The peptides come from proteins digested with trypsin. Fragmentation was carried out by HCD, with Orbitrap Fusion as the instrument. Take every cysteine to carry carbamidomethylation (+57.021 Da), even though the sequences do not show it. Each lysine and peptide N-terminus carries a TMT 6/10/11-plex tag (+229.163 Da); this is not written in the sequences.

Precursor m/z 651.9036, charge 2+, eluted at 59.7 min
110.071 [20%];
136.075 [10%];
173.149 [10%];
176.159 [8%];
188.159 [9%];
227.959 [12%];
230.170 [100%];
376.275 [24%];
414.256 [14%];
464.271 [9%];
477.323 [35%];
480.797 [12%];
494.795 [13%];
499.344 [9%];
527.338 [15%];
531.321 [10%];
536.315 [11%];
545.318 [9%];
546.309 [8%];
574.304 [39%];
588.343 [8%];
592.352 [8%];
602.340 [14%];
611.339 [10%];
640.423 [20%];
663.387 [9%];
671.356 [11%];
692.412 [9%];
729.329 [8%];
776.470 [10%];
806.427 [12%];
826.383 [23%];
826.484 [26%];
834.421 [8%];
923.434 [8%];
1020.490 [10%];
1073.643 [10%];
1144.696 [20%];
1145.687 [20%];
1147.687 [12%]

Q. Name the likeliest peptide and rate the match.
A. PSLLADTK - very strong, 99%

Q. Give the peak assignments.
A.
230.170,whole tag
376.275,y1
414.256,b2
477.323,y2
499.344,a3
527.338,b3
592.352,y3
640.423,b4
663.387,y4
776.470,y5
826.484,b6

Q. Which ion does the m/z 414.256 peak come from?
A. The peak at m/z 414.256 is b2: the first 2 residues (PS), charge 1+.

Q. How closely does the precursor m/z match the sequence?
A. Calculated m/z 651.9053 implies an error of -2.6 ppm.

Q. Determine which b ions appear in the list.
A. b2, b3, b4 and b6.

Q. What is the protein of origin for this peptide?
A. Pre-mRNA-processing-splicing factor 8 (Prp8, A1Z8U0), residues 1702 to 1709.